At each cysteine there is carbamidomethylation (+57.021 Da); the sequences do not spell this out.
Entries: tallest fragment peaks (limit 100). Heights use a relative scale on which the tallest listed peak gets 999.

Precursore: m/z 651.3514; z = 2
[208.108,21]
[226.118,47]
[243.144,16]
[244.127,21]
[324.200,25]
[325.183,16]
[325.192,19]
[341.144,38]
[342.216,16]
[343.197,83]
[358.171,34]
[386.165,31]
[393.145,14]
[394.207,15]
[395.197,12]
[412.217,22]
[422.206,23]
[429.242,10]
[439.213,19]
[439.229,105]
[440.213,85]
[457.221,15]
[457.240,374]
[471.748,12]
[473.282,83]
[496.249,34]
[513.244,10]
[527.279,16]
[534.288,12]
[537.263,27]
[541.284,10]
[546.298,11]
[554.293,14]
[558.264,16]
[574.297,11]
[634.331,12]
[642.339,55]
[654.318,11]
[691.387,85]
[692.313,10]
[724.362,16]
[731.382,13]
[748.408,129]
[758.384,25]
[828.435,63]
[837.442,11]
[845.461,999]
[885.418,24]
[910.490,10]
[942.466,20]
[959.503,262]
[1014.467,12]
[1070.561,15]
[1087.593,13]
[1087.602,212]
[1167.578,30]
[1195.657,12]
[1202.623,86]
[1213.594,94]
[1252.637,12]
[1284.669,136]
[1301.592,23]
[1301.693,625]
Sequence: VDKNPGFAGQLR - firm, 99%
Share of listed intensity explained: 78%
Source protein: Thioredoxin (CCNA_00109, A0A0H3C5Z7)
Residues: 75-86
Measured neutral mass: 1300.688 Da
Fragment ions: 473.282 is y4 | 691.387 is y6 | 748.408 is y7 | 845.461 is y8 | 959.503 is y9 | 1087.602 is y10 | 1202.623 is y11 | 343.197 is b3 | 457.240 is b4 | 554.293 is b5 | 758.384 is b7 | 731.382 is y7-NH3 | 828.435 is y8-NH3 | 325.183 is b3-H2O | 439.229 is b4-H2O | 440.213 is b4-NH3 | 537.263 is b5-NH3 | 429.242 is a4 | 1301.693 is p | 243.144 is KN internal | 244.127 is DK internal | 358.171 is DKN internal | 558.264 is PGFAGQ internal

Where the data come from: Biological source: Caulobacter vibrioides NA1000. Experimental condition: strain: NA1000; material: whole cells. Protease: trypsin. Spectrometer: timsTOF Pro.